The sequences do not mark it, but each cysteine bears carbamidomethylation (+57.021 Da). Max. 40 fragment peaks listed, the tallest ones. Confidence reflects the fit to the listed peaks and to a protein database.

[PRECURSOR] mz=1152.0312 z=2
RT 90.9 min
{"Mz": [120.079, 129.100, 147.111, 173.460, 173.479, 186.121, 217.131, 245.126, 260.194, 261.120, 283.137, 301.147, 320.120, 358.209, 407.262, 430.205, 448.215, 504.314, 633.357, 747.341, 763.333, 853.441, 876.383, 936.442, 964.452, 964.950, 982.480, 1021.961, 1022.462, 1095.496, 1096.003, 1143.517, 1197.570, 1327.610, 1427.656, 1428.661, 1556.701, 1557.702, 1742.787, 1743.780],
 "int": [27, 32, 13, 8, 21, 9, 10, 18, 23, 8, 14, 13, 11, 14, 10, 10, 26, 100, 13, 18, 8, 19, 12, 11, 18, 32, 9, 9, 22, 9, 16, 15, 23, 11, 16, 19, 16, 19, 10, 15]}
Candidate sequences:
* (carb)-AFNGKWETESQEGYEPFLK: 85%
* other: 15%
Molecular formula: C105H147N25O34
Precursor error: -2.8 ppm
Bonds covered: 12 of 18
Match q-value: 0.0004
Organism: Labeo rohita
Residues the ladder does not order: A1-N3, G4-K5, T8-E9, S10-Q11, G13-Y14
Matched peaks:
y(1) 147.111
y(2) 260.194
y(3) 407.262
y(4) 504.314
y(5) 633.357
y(7) 853.441
y(8) 982.480
y(10) 1197.570
y(12) 1427.656
y(13) 1556.701
y(14) 1742.787
y(16)++ 964.452
b(6) 747.341
b(7) 876.383
y(1)-H2O 129.100
p-NH3++ 1143.517
GK internal 186.121
PF-CO internal 217.131
PF internal 245.126
PFL internal 358.209
immonium F 120.079
y(16)++ isotope 964.950
y(12) isotope 1428.661
y(13) isotope 1557.702
y(14) isotope 1743.780

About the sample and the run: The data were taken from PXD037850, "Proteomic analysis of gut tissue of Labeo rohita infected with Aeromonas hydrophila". The sample was obtained from Labeo rohita. Protease used: trypsin. The spectra come from Orbitrap Fusion, and fragmentation was by HCD.